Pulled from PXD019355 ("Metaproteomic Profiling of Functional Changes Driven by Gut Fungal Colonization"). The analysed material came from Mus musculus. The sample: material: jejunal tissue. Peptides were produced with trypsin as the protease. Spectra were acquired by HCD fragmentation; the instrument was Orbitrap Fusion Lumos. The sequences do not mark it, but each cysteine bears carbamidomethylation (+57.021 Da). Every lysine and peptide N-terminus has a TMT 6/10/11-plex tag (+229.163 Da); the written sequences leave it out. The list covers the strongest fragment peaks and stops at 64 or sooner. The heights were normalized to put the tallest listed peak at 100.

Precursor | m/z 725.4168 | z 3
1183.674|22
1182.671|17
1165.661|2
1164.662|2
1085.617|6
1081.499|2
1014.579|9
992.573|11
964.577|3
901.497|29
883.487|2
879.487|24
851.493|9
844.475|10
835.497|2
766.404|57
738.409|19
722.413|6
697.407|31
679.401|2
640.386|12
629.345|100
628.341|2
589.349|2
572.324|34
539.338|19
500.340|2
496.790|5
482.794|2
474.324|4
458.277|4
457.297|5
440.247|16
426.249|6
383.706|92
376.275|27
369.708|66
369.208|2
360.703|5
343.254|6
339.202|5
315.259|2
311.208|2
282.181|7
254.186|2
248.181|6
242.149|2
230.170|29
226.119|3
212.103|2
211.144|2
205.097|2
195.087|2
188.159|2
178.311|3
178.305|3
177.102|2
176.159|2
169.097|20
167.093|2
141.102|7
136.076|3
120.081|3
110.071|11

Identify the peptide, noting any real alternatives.
LNDGHLIPALGFGTYK
Probability correct: 99%

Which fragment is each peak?
imm H: 110.071
imm F: 120.081
imm Y: 136.076
internal-PA-CO: 141.102
internal-GH-CO: 167.093
internal-PA: 169.097
internal-GF-CO: 177.102
internal-GH: 195.087
internal-GF: 205.097
internal-IP: 211.144
intact tag: 230.170
internal-ALG: 242.149
internal-IPA: 282.181
a1: 315.259
internal-PALG: 339.202
b1: 343.254
y1: 376.275
b5++: 383.706
b6++: 440.247
b2: 457.297
b7++: 496.790
y2: 539.338
b3: 572.324
b4: 629.345
y3: 640.386
y4-H2O: 679.401
y4: 697.407
a5: 738.409
b5: 766.404
y5: 844.475
a6: 851.493
b6: 879.487
y6-H2O: 883.487
y6: 901.497
a7: 964.577
b7: 992.573
y7: 1014.579
y8: 1085.617
y9-H2O: 1164.662
y9-H2O M+1: 1165.661
y9: 1182.671
y9 M+1: 1183.674